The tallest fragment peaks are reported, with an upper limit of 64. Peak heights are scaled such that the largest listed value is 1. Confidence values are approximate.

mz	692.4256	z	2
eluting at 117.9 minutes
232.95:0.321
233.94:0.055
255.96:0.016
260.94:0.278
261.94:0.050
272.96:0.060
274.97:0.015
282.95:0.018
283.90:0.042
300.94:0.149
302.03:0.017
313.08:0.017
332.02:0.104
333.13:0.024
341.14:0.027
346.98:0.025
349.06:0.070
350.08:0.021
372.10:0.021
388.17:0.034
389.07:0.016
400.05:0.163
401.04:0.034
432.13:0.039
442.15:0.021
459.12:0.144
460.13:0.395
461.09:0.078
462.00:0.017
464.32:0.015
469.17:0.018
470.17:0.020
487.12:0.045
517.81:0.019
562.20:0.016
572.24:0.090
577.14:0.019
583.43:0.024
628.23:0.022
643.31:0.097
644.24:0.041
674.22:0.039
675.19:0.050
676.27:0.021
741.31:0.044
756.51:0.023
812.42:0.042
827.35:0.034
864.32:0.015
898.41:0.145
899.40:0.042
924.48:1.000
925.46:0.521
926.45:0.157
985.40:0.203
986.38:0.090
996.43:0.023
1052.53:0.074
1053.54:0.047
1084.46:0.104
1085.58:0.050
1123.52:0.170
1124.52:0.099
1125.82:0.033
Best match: FIAQPALAIALQK
Certainty: almost certain, 99%
Runners-up: none close
Molecular formula: C66H110N16O16 | Calculated monoisotopic mass: 1382.8286 Da | Precursor error: +5.8 ppm | Matched intensity: 56% | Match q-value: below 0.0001 | From protein: Uncharacterized protein YrbL (yrbL, P64610) | Location: 181-193 | Species: Escherichia coli | Precursor neutral mass: 1382.837 Da | Stretches of unproven order: F1-I2, L11-K13
Labelled peaks:
a2	232.95
b2	260.94
b3	332.02
y3	388.17
a4	432.13
y4	459.12
b4	460.13
b4 isotope	461.09
y5	572.24
b6	628.23
y6	643.31
y6 isotope	644.24
b7	741.31
y7	756.51
b8	812.42
y8	827.35
y9	924.48
b10	996.43
y10	1052.53
y10 isotope	1053.54
y11	1123.52
y11 isotope	1124.52

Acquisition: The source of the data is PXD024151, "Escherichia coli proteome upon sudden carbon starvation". Species sampled: Escherichia coli. Sample details: material: cells. Protein digestion was performed with trypsin. Fragmentation was carried out by CID, with LTQ Orbitrap Elite as the instrument. Expect fragment mass errors of up to 0.5 m/z.